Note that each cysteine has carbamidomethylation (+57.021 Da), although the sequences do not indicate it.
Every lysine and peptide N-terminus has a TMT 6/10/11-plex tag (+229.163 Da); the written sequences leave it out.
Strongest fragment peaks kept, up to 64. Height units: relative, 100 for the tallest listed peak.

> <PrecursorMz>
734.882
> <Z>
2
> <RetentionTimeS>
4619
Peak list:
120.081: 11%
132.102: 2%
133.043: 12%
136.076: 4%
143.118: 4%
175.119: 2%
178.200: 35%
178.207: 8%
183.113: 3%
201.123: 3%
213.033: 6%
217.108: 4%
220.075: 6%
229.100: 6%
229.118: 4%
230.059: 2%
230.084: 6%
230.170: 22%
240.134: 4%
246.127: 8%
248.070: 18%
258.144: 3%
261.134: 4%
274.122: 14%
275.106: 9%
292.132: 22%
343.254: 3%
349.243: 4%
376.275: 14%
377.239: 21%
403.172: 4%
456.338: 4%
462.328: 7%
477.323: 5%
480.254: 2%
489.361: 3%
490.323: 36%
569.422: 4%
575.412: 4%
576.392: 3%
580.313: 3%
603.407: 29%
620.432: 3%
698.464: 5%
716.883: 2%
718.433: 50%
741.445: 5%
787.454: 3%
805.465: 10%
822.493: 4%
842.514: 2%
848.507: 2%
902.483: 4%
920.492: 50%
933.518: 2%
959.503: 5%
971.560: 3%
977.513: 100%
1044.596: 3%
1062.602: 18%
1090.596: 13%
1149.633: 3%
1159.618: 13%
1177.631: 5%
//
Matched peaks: imm(F) 120.081, y1 132.102, imm(C(cam)) 133.043, int LS-H2O 183.113, int LS 201.123, int SC-CO 220.075, int LD 229.118, int SC-H2O 230.059, whole tag 230.170, int GLS-H2O 240.134, int SC 248.070, int GLS 258.144, y2-H2O 274.122, y2 292.132, a1 349.243, b1 377.239, a2 462.328, b2 490.323, a3 575.412, b3 603.407, b4 718.433, b5-H2O 787.454, b5 805.465, b6-H2O 902.483, b6 920.492, b7-H2O 959.503, b7 977.513, a8 1062.602, b8 1090.596, a9 1149.633, b9-H2O 1159.618, b9 1177.631
Match: FLLDSDGLSCL
Est. probability: 0.99
Molecular formula: C62[13C]4H106N13[15N]O21S | Monoisotopic mass: 1467.7482 Da | Matched intensity: 74% | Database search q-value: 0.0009 | From protein: Large ribosomal subunit protein mL46 (Mrpl46, Q9EQI8) | Position in protein: 273-283 | Taxon: Mus musculus

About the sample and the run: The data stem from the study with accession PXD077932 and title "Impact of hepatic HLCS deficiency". The sample was obtained from Mus musculus. Recorded for this sample: run type: fraction series; material: liver; genotype: Hlcs floxed; time: 24 h fasted; tmt mix: eGFP-injected control and iCre-injected Hlcs liver knockout; fraction: 7. Digestion: trypsin. The instrument in this experiment was Orbitrap Fusion Lumos; ions were fragmented by HCD.